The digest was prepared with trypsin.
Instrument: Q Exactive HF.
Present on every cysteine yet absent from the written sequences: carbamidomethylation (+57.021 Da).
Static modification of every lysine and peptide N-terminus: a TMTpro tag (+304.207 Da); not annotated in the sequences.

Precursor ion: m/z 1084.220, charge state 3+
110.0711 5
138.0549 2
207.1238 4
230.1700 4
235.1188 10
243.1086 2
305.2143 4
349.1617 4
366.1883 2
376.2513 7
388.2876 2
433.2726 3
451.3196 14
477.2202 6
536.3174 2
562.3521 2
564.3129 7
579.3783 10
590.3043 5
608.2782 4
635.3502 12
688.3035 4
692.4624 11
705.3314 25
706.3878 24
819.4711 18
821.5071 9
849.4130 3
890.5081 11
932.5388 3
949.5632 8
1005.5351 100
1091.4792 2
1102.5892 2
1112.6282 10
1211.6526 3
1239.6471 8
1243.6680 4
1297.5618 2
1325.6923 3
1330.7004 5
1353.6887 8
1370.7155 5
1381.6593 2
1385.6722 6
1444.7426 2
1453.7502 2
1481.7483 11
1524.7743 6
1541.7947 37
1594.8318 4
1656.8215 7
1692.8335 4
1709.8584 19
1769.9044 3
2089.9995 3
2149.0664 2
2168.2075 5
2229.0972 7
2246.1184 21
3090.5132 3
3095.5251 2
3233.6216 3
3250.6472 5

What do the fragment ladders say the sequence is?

Precursor neutral mass is 3249.638 Da (m/z 1084.220, charge state 3+).

From a start of water plus a proton (19.018), the y ions read from the C-terminal end:
y1 451.3196: +432.3018 = K(+304.21)
y2 579.3783: +128.0587 = Q
y3 692.4624: +113.0841 = L/I
y4 821.5071: +129.0447 = E
y5 949.5632: +128.0561 = Q
y6 1112.6282: +163.0650 = Y
y7 1243.6680: +131.0398 = M
y8 1330.7004: +87.0324 = S
y9 1444.7426: +114.0422 = N
y10 1541.7947: +97.0521 = P
y11 1656.8215: +115.0268 = D
y12 1769.9044: +113.0829 = L/I
y? 2149.0664: +379.1620 = a stretch that the mass alone does not identify
y? 2246.1184: +97.0520 = P
Delta mass, final y ion to intact peptide (MH+): 1004.53 = a stretch that the mass alone does not identify

From a start of one proton (1.007), the b ions read from the N-terminal end:
b1 376.2513: +375.2440 = A with the terminal +304.21
b2 433.2726: +57.0213 = G
b3 564.3129: +131.0403 = M
b4 635.3502: +71.0373 = A
b5 706.3878: +71.0376 = A
b6 819.4711: +113.0833 = L/I
b7 890.5081: +71.0370 = A
b8 1005.5351: +115.0270 = D
b9 1102.5892: +97.0541 = P
b10 1239.6471: +137.0579 = H
b11 1353.6887: +114.0416 = N
b12 1481.7483: +128.0596 = Q
b13 1594.8318: +113.0835 = L/I
b14 1709.8584: +115.0266 = D

This spectrum was matched to AGMAAIADPHNQLDPNSMYQELQK, which has a computed mass of 3249.641 Da. The masses do not tell L from I, so that choice is not read from the ladders.

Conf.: 99%
Fragment ions: imm(H) = 110.0711 | int(PH-28) = 207.1238 | int(PH) = 235.1188 | int(NQ) = 243.1086 | cleaved tag = 305.2143 | int(PHN) = 349.1617 | b1 = 376.2513 | b2 = 433.2726 | y1 = 451.3196 | int(PHNQ) = 477.2202 | a3 = 536.3174 | y2-17 = 562.3521 | b3 = 564.3129 | y2 = 579.3783 | int(PHNQL) = 590.3043 | b4 = 635.3502 | y3 = 692.4624 | int(PHNQLD) = 705.3314 | b5 = 706.3878 | b6 = 819.4711 | y4 = 821.5071 | b7 = 890.5081 | y5-17 = 932.5388 | y5 = 949.5632 | b8 = 1005.5351 | b9 = 1102.5892 | y6 = 1112.6282 | a10 = 1211.6526 | b10 = 1239.6471 | y7 = 1243.6680 | a11 = 1325.6923 | y8 = 1330.7004 | b11 = 1353.6887 | y9 = 1444.7426 | a12 = 1453.7502 | b12 = 1481.7483 | y10-17 = 1524.7743 | y10 = 1541.7947 | b13 = 1594.8318 | y11 = 1656.8215 | b14-17 = 1692.8335 | b14 = 1709.8584 | y12 = 1769.9044 | y15 = 2149.0664 | y16-17 = 2229.0972 | y16 = 2246.1184 | precursor = 3250.6472